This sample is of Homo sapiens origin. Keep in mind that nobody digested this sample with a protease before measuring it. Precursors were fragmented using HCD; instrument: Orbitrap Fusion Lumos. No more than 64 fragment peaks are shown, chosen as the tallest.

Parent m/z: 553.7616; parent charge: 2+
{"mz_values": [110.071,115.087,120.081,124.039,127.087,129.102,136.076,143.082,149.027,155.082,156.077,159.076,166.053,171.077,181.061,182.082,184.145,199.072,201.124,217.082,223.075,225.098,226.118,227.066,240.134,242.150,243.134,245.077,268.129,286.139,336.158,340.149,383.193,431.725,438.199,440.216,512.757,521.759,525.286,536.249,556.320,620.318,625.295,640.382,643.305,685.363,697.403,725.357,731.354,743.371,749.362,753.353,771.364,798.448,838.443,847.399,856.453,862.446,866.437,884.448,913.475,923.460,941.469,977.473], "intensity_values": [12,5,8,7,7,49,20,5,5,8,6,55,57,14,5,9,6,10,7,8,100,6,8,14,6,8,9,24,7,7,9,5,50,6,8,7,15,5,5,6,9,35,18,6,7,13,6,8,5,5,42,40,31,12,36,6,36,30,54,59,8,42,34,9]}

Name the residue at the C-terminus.
That is methionine (M).

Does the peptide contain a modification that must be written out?
Yes. To report: oxidation on M9.

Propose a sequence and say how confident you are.
EDLERQIGM[Oxidation]
Certainty: 99%

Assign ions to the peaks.
y1 at 166.053 | y2 at 223.075 | y3 at 336.158 | y5 at 620.318 | y6 at 749.362 | y7 at 862.446 | y7++ at 431.725 | y8 at 977.473 | b2 at 245.077 | b5 at 643.305 | b6 at 771.364 | b7 at 884.448 | b8 at 941.469 | y2-CH4SO at 159.076 | y5-CH4SO at 556.320 | y6-CH4SO at 685.363 | y6-H2O at 731.354 | y7-CH4SO at 798.448 | b2-H2O at 227.066 | b3-H2O at 340.149 | b5-H2O at 625.295 | b6-H2O at 753.353 | b7-H2O at 866.437 | b8-H2O at 923.460 | a2 at 217.082 | a6 at 743.371 | a7 at 856.453 | a8 at 913.475 | precursor-CH4SO++ at 521.759 | internal QI at 242.150 | internal LE at 243.134